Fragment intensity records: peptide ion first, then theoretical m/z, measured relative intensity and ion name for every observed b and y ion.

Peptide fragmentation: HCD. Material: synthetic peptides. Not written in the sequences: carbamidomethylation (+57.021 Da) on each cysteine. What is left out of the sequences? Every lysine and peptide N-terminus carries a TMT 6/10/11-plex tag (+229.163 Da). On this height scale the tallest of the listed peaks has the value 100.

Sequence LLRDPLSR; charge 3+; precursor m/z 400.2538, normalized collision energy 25
175.1190   9 = y(1)
236.6475   7 = y(4)(2+)
262.1510   6 = y(2)
294.1610   1 = y(5)(2+)
306.7234   10 = b(3)(2+)
343.2543   6 = b(1)
364.2368   100 = b(4)(2+)
375.2350   5 = y(3)
412.7632   2 = b(5)(2+)
428.7536   2 = y(7)(2+)
456.3383   6 = b(2)
469.3052   7 = b(6)(2+)
472.2878   65 = y(4)
512.8213   8 = b(7)(2+)
587.3148   4 = y(5)

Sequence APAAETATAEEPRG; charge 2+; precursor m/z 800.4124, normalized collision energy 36
232.1404   1 = y(2)
301.2073   92 = b(1)
329.1932   100 = y(3)
398.2601   3 = b(2)
458.2358   14 = y(4)
469.2972   8 = b(3)
540.3343   8 = b(4)
587.2784   2 = y(5)
650.3124   3 = y(13)(2+)
658.3155   4 = y(6)
669.3769   10 = b(5)
759.3632   5 = y(7)
762.8964   3 = b(13)(2+)
770.4246   6 = b(6)
830.4003   6 = y(8)
841.4617   6 = b(7)
931.4479   11 = y(9)
942.5094   5 = b(8)
1013.5465   3 = b(9)
1060.4906   5 = y(10)
1131.5277   6 = y(11)
1142.5891   8 = b(10)
1202.5648   5 = y(12)
1271.6317   10 = b(11)
1299.6176   50 = y(13)

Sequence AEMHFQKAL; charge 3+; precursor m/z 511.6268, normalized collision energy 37
132.1019   11 = y(1)
203.1390   2 = y(2)
301.2073   6 = b(1)
349.6783   47 = b(4)(2+)
423.2125   11 = b(5)(2+)
430.2499   59 = b(2)
486.7950   5 = y(6)(2+)
487.2418   12 = b(6)(2+)
552.3153   2 = y(7)(2+)
560.3969   32 = y(3)
561.2904   100 = b(3)
688.4555   26 = y(4)
698.3493   27 = b(4)
835.5239   23 = y(5)
845.4177   3 = b(5)
972.5828   1 = y(6)

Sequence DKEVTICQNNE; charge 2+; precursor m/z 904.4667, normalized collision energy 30
262.1034   7 = y(2)
345.1971   58 = b(1)
376.1463   11 = y(3)
504.2049   10 = y(4)
516.3105   54 = b(5)(2+)
572.8525   52 = b(6)(2+)
652.8679   51 = b(7)(2+)
664.2355   16 = y(5)
716.8972   74 = b(8)(2+)
773.9186   100 = b(9)(2+)
830.9401   65 = b(10)(2+)
930.5660   32 = b(4)
1031.6138   45 = b(5)
1144.6978   47 = b(6)
1304.7284   21 = b(7)
1432.7870   17 = b(8)
1463.7362   8 = y(10)

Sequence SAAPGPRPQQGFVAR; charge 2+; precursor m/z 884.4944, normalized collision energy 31
175.1190   100 = y(1)
246.1561   14 = y(2)
317.2022   10 = b(1)
345.2245   5 = y(3)
388.2393   29 = b(2)
459.2765   71 = b(3)
549.3143   10 = y(5)
613.3507   10 = b(5)
655.3598   52 = y(12)(2+)
677.3729   10 = y(6)
690.8784   24 = y(13)(2+)
712.3858   24 = b(12)(2+)
726.3969   10 = y(14)(2+)
761.9200   38 = b(13)(2+)
797.4386   48 = b(14)(2+)
805.4315   10 = y(7)
866.5046   33 = b(7)
902.4843   43 = y(8)
1091.6160   10 = b(9)
1276.6959   10 = b(11)
1309.7124   14 = y(12)
1522.8328   10 = b(13)
1593.8699   62 = b(14)

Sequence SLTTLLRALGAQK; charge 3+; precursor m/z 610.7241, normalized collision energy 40
317.2022   25 = b(1)
373.2421   3 = y(5)(2+)
376.2757   39 = y(1)
430.2863   16 = b(2)
486.8112   2 = y(7)(2+)
504.3343   14 = y(2)
507.8291   14 = b(7)(2+)
531.3340   13 = b(3)
543.3533   6 = y(8)(2+)
575.3714   14 = y(3)
599.8953   3 = y(9)(2+)
628.4004   4 = b(10)(2+)
632.3929   100 = y(4)
650.4191   9 = y(10)(2+)
700.9430   9 = y(11)(2+)
727.9482   5 = b(12)(2+)
745.4769   61 = y(5)
757.4850   9 = y(12)(2+)
816.5141   36 = y(6)
858.5498   13 = b(6)
1198.7721   3 = b(9)
1299.8309   3 = y(10)

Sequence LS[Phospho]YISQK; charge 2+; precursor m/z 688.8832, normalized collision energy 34
343.2543   88 = b(1)
376.2757   66 = y(1)
504.3343   34 = y(2)
510.2526   14 = b(2)
591.3663   100 = y(3)
704.4504   43 = y(4)
786.4000   15 = b(4)
867.5137   67 = y(5)
1034.5121   5 = y(6)

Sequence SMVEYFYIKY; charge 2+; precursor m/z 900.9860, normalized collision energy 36
317.2022   57 = b(1)
448.2427   82 = b(2)
539.3391   76 = y(2)
547.3112   59 = b(3)
652.4232   41 = y(3)
676.3537   100 = b(4)
677.3682   31 = y(8)(2+)
810.4490   26 = b(9)(2+)
815.4865   39 = y(4)
839.4171   69 = b(5)
962.5549   29 = y(5)
986.4855   56 = b(6)
1125.6182   12 = y(6)
1149.5488   34 = b(7)
1254.6608   14 = y(7)
1262.6328   16 = b(8)
1353.7292   7 = y(8)

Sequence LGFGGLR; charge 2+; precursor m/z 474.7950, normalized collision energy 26
175.1190   91 = y(1)
343.2543   33 = b(1)
400.2757   10 = b(2)
402.2459   7 = y(4)
547.3442   19 = b(3)
549.3143   9 = y(5)
604.3656   24 = b(4)
606.3358   56 = y(6)
661.3871   100 = b(5)
774.4711   96 = b(6)

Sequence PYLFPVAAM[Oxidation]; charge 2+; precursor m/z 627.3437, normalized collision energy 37
166.0532   50 = y(1)
237.0903   23 = y(2)
308.1275   5 = y(3)
490.2863   18 = b(2)
504.2487   2 = y(5)
603.3704   58 = b(3)
750.4388   100 = b(4)
847.4915   7 = b(5)
946.5599   22 = b(6)
1017.5970   10 = b(7)
1088.6342   2 = b(8)